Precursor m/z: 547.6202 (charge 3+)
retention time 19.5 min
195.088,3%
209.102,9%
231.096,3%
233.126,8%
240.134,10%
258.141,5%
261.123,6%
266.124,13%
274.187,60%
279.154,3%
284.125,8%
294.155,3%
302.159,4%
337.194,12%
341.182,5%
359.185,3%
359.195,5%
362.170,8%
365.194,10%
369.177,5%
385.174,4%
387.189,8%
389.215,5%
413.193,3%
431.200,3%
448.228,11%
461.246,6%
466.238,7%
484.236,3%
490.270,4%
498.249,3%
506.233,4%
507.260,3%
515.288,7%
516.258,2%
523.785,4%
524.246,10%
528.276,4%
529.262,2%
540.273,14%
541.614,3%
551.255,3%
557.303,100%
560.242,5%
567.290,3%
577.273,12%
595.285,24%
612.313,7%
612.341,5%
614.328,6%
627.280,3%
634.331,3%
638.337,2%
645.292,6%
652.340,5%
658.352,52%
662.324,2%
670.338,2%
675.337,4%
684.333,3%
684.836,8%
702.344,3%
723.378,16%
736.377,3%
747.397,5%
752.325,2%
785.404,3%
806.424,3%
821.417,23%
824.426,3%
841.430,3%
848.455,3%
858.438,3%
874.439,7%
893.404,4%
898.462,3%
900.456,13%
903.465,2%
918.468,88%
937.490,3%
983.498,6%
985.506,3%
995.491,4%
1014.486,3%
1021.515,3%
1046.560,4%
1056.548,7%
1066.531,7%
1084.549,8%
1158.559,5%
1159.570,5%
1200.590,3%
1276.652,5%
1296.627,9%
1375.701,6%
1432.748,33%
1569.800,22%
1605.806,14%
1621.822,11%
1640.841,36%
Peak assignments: 274.187: y2 +VR; 389.215: y3 +D; 557.303: y5 +PA; 279.154: y5^2; 658.352: y6 +T; 821.417: y7 +Y; 918.468: y8 +P; 1046.560: y9 +K; 523.785: y9^2; 1276.652: y11 +TE; 1432.748: y13 +GV; 1569.800: y14 +H; 785.404: y14^2; 209.102: b2 +AH; 266.124: b3 +G; 365.194: b4 +V; 466.238: b5 +T; 595.285: b6 +E; 723.378: b7 +K; 983.498: b9 +PY; 1084.549: b10 +T; 684.333: b13^2 +PAD; 540.273: y5-NH3; 900.456: y8-H2O; 448.228: b5-H2O; 577.273: b6-H2O; 1066.531: b10-H2O; 567.290: a6; 1056.548: a10; 541.614: precursor-H2O^3; 1640.841: precursor; 195.088: int. HG; 231.096: int. TE; 233.126: int. PY-CO; 261.123: int. PY; 284.125: int. PAD; 294.155: int. HGV; 341.182: int. TEK-H2O; 359.195: int. TEK; 362.170: int. PYT; 385.174: int. TPAD; 387.189: int. GVTE; 645.292: int. PYTPAD
Proposed sequence: AHGVTEKPYTPADVR
Chance of being right: 0.99
Next best: nothing close
Mods: none; Elemental formula: C72H113N21O23; Theoretical neutral mass: 1639.8318 Da; Mass error: +4.2 ppm; Intensity explained: 72%; From protein: M61 glycyl aminopeptidase (CCNA_02622, A0A0H3CCL1); Residues: 437-451; Taxon: Caulobacter vibrioides; Order not shown by the fragments: P11-A12, V14-R15

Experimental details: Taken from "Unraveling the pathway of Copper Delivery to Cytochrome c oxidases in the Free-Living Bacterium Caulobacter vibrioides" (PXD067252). The sample was taken from Caulobacter vibrioides NA1000. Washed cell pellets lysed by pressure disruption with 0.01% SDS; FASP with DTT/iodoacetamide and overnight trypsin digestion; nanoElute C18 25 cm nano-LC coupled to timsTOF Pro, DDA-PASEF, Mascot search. Sample conditions: strain: NA1000; material: whole cells. Digestion: trypsin. MS used: timsTOF Pro.